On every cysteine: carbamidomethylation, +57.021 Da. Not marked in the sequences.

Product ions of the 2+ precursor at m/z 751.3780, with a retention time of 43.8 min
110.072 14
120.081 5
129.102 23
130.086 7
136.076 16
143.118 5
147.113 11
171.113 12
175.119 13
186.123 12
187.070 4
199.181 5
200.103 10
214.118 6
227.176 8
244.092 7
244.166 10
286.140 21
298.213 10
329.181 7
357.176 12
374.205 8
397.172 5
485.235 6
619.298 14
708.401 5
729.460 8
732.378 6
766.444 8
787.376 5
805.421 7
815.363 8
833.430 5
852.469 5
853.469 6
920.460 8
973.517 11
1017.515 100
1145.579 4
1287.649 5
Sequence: LGDAQPSTIAQNMR
ID confidence: 0.99
Modified residues: none | Formula: C61H104N20O22S | Error: +4.0 ppm | Backbone bonds with an ion: 9 of 13 | Source protein: Eukaryotic translation initiation factor 6 (EIF6, A0A9D4EBS8) | Taxon: Dreissena polymorpha | Stretches of unproven order: L1-G2, A10-M13
Fragment assignments:
1017.515,y9
286.140,b3
619.298,y5
175.119,y1
171.113,b2
357.176,b4
200.103,internal-AQ
920.460,y8
329.181,a4
244.092,internal-GDA
485.235,b5
732.378,y6
143.118,a2
833.430,y7
187.070,internal-DA
1145.579,y10

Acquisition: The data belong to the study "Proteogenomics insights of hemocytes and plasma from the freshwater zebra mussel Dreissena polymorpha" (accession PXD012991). The sample analysed here came from Dreissena polymorpha. The proteins had been digested by trypsin. The instrument was Q Exactive.